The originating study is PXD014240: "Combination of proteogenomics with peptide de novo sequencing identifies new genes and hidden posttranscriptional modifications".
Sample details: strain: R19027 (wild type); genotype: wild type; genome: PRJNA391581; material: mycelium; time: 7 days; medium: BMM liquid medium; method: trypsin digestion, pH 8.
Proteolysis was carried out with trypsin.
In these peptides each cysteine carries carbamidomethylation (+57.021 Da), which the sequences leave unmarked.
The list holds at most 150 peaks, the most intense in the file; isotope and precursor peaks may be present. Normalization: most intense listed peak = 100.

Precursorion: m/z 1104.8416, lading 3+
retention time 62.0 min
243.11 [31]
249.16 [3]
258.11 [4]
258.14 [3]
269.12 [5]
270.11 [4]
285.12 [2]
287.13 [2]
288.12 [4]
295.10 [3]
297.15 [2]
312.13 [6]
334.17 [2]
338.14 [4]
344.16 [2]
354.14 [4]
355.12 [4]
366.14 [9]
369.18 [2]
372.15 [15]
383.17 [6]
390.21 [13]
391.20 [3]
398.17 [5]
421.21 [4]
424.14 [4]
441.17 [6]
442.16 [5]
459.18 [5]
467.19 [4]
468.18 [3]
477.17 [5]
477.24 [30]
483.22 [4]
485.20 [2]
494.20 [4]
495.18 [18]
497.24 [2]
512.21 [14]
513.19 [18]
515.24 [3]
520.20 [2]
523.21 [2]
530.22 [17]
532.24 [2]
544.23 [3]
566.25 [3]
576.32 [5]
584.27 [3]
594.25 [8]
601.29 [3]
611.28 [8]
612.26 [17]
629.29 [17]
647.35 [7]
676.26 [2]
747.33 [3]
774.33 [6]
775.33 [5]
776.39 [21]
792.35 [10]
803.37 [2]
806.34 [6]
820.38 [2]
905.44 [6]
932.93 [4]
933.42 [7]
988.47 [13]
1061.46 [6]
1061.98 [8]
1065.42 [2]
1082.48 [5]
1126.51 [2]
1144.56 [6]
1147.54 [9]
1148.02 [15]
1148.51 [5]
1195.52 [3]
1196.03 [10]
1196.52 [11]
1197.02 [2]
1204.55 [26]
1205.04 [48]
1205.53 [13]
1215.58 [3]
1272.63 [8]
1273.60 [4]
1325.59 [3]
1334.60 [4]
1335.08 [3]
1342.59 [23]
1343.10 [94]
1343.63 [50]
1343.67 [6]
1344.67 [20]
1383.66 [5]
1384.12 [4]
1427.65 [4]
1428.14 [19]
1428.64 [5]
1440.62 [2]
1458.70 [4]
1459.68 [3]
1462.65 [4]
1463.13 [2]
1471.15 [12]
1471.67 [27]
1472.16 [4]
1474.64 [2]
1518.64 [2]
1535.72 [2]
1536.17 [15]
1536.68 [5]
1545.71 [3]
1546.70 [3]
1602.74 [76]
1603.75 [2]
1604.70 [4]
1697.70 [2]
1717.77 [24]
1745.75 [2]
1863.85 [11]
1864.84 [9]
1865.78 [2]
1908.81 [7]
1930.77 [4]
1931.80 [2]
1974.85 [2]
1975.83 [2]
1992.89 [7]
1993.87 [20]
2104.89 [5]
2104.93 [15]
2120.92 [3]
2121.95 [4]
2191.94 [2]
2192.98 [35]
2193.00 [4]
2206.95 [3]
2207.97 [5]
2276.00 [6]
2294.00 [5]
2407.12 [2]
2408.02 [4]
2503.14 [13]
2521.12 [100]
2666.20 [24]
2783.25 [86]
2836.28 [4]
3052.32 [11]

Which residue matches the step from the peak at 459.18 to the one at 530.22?
Taking the difference yields 71.04, in agreement with alanine (A), residue mass 71.04.

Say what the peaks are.
390.21 (y3) | 477.24 (y4) | 576.32 (y5) | 647.35 (y6) | 776.39 (y7) | 988.47 (y9) | 1144.56 (y10) | 1272.63 (y12) | 1343.67 (y13) | 1458.70 (y14) | 1545.71 (y15) | 1602.74 (y16) | 1717.77 (y17) | 932.93 (y18(2+)) | 1993.87 (y19) | 2121.95 (y20) | 1061.46 (y20(2+)) | 2192.98 (y21) | 2294.00 (y22) | 1147.54 (y22(2+)) | 2408.02 (y23) | 1204.55 (y23(2+)) | 2521.12 (y24) | 1342.59 (y25(2+)) | 2783.25 (y26) | 1427.65 (y27(2+)) | 1471.15 (y28(2+)) | 1535.72 (y29(2+)) | 243.11 (b3) | 372.15 (b4) | 459.18 (b5) | 530.22 (b6) | 629.29 (b7) | 792.35 (b8) | 905.44 (b9) | 2666.20 (b26) | 2836.28 (b28) | 2104.93 (y20-NH3) | 2276.00 (y22-H2O) | 1195.52 (y23-H2O(2+)) | 1196.03 (y23-NH3(2+)) | 2503.14 (y24-H2O) | 1383.66 (y26-NH3(2+)) | 1462.65 (y28-NH3(2+)) | 354.14 (b4-H2O) | 355.12 (b4-NH3) | 441.17 (b5-H2O) | 442.16 (b5-NH3) | 512.21 (b6-H2O) | 513.19 (b6-NH3) | 611.28 (b7-H2O) | 612.26 (b7-NH3) | 774.33 (b8-H2O) | 344.16 (a4) | 601.29 (a7) | 258.11 (int QE) | 258.14 (int SAV) | 269.12 (int NTA-H2O) | 270.11 (int AES-H2O) | 287.13 (int NTA) | 288.12 (int AES) | 334.17 (int AVY) | 421.21 (int SAVY) | 520.20 (int QEFD) | 775.33 (b8-H2O+i) | 1196.52 (y23-NH3(2+)+i) | 1197.02 (y23-NH3(2+)+2i) | 1471.67 (y28(2+)+i) | 1472.16 (y28(2+)+2i) | 1603.75 (y16+i)

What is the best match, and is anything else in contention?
{"NGAESAVYINTAQEFDGSDAGARPDEAVSWGK": "99%"}

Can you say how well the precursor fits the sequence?
A theoretical m/z of 1104.8395 puts the error at +1.9 ppm.

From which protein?
Deoxyhypusine synthase (SMACR_04154, A0A8S8ZKH6), residues 290 to 321.

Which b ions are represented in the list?
b3, b4, b5, b6, b7, b8, b9, b26 and b28.

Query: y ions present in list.
y3, y4, y5, y6, y7, y9, y10, y12, y13, y14, y15, y16, y17, y18, y19, y20, y21, y22, y23, y24, y25, y26, y27, y28 and y29.